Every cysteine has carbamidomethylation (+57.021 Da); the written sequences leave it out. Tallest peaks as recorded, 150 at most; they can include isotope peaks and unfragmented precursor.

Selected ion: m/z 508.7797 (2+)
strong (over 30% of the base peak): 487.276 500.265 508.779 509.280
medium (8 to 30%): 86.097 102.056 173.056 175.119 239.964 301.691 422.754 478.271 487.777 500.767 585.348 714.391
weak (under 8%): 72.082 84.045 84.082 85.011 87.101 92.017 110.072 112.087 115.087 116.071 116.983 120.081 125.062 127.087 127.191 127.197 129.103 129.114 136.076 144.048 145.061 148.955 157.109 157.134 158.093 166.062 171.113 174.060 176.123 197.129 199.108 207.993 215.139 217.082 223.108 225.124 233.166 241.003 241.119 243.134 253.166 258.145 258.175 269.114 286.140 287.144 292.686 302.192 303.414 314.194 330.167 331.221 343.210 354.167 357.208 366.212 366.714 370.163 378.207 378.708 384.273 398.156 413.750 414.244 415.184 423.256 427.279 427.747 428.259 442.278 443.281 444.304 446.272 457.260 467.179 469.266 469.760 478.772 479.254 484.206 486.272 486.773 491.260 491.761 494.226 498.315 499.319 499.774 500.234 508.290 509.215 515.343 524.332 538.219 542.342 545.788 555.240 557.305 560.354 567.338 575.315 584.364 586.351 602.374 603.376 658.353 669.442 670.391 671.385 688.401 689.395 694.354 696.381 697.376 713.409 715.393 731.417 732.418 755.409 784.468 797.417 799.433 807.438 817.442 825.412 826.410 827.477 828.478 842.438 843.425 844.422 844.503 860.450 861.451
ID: (carb)-ELESALRR
Assignment confidence: probable
Modified residues: carbamylation on the N-terminus | Monoisotopic mass: 1015.5411 Da | Mass error: +3.7 ppm | Matched intensity: 74% | Protein match: Beta sliding clamp (dnaN, A0A0S4KQC7) | Position in protein: 273-280 | Order not fixed by the main ion series: none
Fragment ions: p(2+) = 508.78, p-NH3(2+) = 500.27, p(2+) iso1 = 509.28, b1 = 173.06, y1 = 175.12, y7(2+) = 422.75, p-NH3(2+) iso1 = 500.77, y5(2+) = 301.69, imm. L/I = 86.10, y5-NH3 = 585.35, imm. E = 102.06, y6-NH3 = 714.39, a1 = 145.06, int LE-CO = 215.14, b2 = 286.14, imm. R-NH3 = 112.09, y7(2+) iso1 = 423.26, y5 = 602.37, int LE = 243.13, y4-NH3 = 498.32, y6(2+) = 366.21, y3-NH3 = 427.28, y7-NH3 = 827.48, y5(2+) iso1 = 302.19, y6 = 731.42, p-H2O(2+) = 499.77, y2-NH3 = 314.19, y5-NH3 iso1 = 586.35, int LE-H2O = 225.12, b7 = 842.44, b7-NH3 = 825.41, imm. E-H2O = 84.05, b3 = 415.18, y6-NH3 iso1 = 715.39, y4(2+) = 258.18, y4 = 515.34, y3 = 444.30, a2 = 258.15, y1-H2O = 157.11, y2 = 331.22, y1-NH3 = 158.09, b4-H2O = 484.21, b5-H2O = 555.24, y7-NH3 iso1 = 828.48, int SALR = 428.26, y1 iso1 = 176.12, y5 iso1 = 603.38, y6-H2O = 713.41, b1 iso1 = 174.06, y5-H2O(2+) = 292.69, y7 = 844.50, y7-H2O(2+) = 413.75, y4-NH3 iso1 = 499.32, y6(2+) iso1 = 366.71, y7-NH3(2+) = 414.24, y6 iso1 = 732.42, imm. R = 129.11, b2 iso1 = 287.14, int LES = 330.17, y5-H2O = 584.36, y6-H2O(2+) = 357.21, imm. L/I iso1 = 87.10, int ES = 217.08, b7-NH3 iso1 = 826.41

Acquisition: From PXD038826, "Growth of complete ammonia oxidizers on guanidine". The sample was sourced from Candidatus Nitrospira inopinata. Peptides were generated by digestion with trypsin. The instrument was Q Exactive HF, and the fragmentation method was HCD.